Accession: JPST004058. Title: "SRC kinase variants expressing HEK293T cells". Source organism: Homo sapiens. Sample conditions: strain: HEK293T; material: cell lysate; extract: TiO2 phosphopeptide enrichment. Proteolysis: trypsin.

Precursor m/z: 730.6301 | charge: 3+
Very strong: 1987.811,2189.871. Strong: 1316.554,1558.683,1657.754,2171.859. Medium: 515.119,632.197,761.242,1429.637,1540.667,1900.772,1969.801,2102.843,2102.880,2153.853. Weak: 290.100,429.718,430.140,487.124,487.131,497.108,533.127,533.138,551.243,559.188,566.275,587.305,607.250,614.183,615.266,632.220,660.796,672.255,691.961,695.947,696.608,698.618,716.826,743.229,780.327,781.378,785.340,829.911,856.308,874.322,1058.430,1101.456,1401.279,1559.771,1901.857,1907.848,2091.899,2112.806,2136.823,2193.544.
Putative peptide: SDSY[Phospho]VELSQY[Phospho]RDQHFR (prob. 99%)
PTMs: phosphorylation on Y4 and phosphorylation on Y10
Theoretical neutral mass: 2188.8616 Da
Cleavages seen: 11 of 15
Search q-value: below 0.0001
Taxon: Homo sapiens
Fragment ions: 290.100 = b3 | 429.718 = y6^2 | 430.140 = int(SY[Phospho]V) | 515.119 = b4-H2O | 533.127 = b4 | 551.243 = y7^2 | 587.305 = y4 | 614.183 = b5-H2O | 615.266 = y8^2 | 632.197 = b5 | 743.229 = b6-H2O | 761.242 = b6 | 856.308 = b7-H2O | 874.322 = b7 | 1101.456 = y7 | 1316.554 = y9 | 1429.637 = y10 | 1540.667 = y11-H2O | 1558.683 = y11 | 1657.754 = y12 | 1900.772 = y13 | 1969.801 = y14-H2O | 1987.811 = y14 | 2102.843 = y15 | 2189.871 = p